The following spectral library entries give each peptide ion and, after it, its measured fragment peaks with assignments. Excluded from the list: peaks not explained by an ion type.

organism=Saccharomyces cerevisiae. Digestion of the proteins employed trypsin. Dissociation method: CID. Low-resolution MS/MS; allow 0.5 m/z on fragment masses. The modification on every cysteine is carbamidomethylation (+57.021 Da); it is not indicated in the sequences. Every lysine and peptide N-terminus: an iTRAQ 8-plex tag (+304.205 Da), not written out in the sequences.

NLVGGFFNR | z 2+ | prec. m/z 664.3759
419.1 <0.70> b1
532.2 <0.61> b2
614.2 <0.33> b3-17
631.4 <1.00> b3
697.3 <0.92> y6
745.5 <0.36> b5
796.3 <0.56> y7
892.5 <0.69> b6
909.5 <0.75> y8
1039.5 <0.28> b7
1153.6 <0.39> b8
1154.6 <0.19> b8 13C
Reliability: 99%